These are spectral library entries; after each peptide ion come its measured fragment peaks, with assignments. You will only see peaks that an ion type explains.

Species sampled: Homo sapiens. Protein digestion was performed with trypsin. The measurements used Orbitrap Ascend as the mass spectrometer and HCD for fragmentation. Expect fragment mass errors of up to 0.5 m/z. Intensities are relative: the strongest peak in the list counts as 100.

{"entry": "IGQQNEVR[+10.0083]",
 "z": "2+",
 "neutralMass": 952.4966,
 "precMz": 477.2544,
 "ions": {"167.11": [5, "y1-H2O+"], "171.03": [8, "b2+"], "185.11": [16, "y1+"], "284.14": [20, "y2+"], "299.18": [9, "b3+"], "383.25": [16, "y6-H2O++"], "395.18": [7, "y3-H2O+"], "468.25": [8, "parent-H2O++"], "509.38": [5, "y4-H2O+"], "527.33": [28, "y4+"], "637.35": [6, "y5-H2O+"], "638.33": [6, "y5-NH3+"], "655.41": [38, "y5+"], "766.47": [5, "y6-NH3+"], "783.51": [12, "y6+"], "823.48": [16, "y7-NH3+"], "840.51": [100, "y7+"]}}
Reliability: secure, 99%

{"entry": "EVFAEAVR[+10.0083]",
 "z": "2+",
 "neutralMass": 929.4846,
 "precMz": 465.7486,
 "ions": {"120.09": [100, "Imm-F"], "167.09": [31, "y1-H2O+"], "185.08": [29, "y1+"], "201.06": [52, "a2+"], "229.18": [14, "b2+"], "348.20": [11, "a3+"], "355.18": [32, "y3+"], "484.26": [46, "y4+"], "555.35": [66, "y5+"], "684.37": [13, "y6-H2O+"], "702.46": [89, "y6+"], "703.35": [17, "y6+ 13C"]}}
Reliability: secure, 99%

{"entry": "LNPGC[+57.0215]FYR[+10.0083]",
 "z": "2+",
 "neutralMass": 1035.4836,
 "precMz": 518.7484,
 "ions": {"136.05": [3, "Imm-Y"], "185.07": [9, "y1+"], "308.25": [3, "b3-NH3+"], "328.17": [12, "y4++"], "348.09": [4, "y2+"], "364.09": [4, "b4-H2O+"], "382.09": [36, "b4+"], "509.76": [67, "parent-H2O++"], "655.41": [100, "y4+"], "656.24": [8, "y4+ 13C"], "671.42": [5, "b6-H2O+"], "712.50": [6, "y5+"], "809.48": [4, "y6+"]}}
Reliability: probable, 85%

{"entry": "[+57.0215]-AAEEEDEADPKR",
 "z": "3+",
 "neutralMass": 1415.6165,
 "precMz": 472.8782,
 "ions": {"129.06": [11, "b1+"], "172.09": [41, "a2+"], "175.10": [22, "y1+"], "383.30": [13, "y3-NH3+"], "400.28": [100, "y3+"], "401.33": [12, "y3+ 13C"], "480.17": [12, "y8++"], "515.36": [22, "y4+"], "535.74": [18, "y9-H2O++"], "544.68": [16, "y9++"], "586.38": [27, "y5+"], "644.84": [10, "y11++"], "715.41": [28, "y6+"], "830.41": [23, "y7+"], "959.52": [24, "y8+"], "1088.52": [14, "y9+"]}}
Reliability: probable, 85%

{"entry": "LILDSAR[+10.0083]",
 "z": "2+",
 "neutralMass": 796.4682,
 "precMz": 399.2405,
 "ions": {"167.11": [5, "y1-H2O+"], "185.14": [12, "y1+"], "199.15": [42, "a2+"], "227.16": [7, "b2+"], "238.11": [3, "y2-H2O+"], "256.12": [3, "y2+"], "325.15": [5, "y3-H2O+"], "343.19": [40, "y3+"], "440.18": [3, "y4-H2O+"], "458.21": [21, "y4+"], "553.32": [6, "y5-H2O+"], "571.33": [100, "y5+"], "684.43": [16, "y6+"]}}
Reliability: secure, 99%

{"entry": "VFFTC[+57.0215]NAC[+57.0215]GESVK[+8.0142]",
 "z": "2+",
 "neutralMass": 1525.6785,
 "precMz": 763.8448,
 "ions": {"137.10": [14, "y1-H2O+"], "155.13": [10, "y1+"], "219.15": [84, "a2+"], "247.05": [58, "b2+"], "341.22": [23, "y3+"], "507.87": [11, "y9-H2O++"], "516.72": [14, "y9++"], "527.32": [25, "y5+"], "631.87": [14, "y11-H2O++"], "687.35": [44, "y6+"], "754.71": [18, "parent-H2O++"], "758.35": [36, "y7+"], "872.49": [63, "y8+"], "1032.47": [78, "y9+"], "1116.46": [12, "y10-NH3+"], "1133.44": [100, "y10+"], "1280.53": [79, "y11+"]}}
Reliability: secure, 99%